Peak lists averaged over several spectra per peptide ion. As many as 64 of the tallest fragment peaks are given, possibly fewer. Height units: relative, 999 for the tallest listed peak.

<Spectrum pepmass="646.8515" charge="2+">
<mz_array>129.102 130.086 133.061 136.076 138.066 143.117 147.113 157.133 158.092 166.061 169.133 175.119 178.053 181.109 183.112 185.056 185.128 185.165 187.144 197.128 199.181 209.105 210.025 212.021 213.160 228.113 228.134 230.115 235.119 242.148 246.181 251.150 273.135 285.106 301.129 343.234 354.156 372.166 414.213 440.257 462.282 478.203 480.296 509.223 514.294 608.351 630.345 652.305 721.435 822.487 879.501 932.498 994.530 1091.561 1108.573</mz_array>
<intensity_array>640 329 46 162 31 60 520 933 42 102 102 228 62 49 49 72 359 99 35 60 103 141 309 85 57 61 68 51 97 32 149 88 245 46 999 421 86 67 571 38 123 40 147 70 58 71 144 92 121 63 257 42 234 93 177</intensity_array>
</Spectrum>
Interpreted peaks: a2 (157.133) | y1-H2O (129.102) | y1 (147.113) | y3 (343.234) | b2 (185.128) | y1-NH3 (130.086) | y8 (879.501) | y9 (994.530) | y10 (1108.573) | y2 (246.181) | y4 (480.296) | y4-H2O (462.282) | y6 (721.435) | PV-CO internal (169.133) | HP internal (235.119) | y5 (608.351) | LN internal (228.134) | y7 (822.487) | PV internal (197.128) | y8++ (440.257) | LQ internal (242.148)
Putative IDs:
* ALNN[+0.9840]GTLQHPVK (99%)
PTMs: deamidation on N4 | Elemental formula: C56H93N17O18 | Share of listed intensity explained: 52% | Cleavages seen: 10 of 11 | Protein match: Small ribosomal subunit protein uS5 (rpsE, P0A7W1) | Residues: 75-86 | Stretches of unproven order: A1-L2

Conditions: The sample was prepared from Escherichia coli. MS/MS fragmentation: HCD.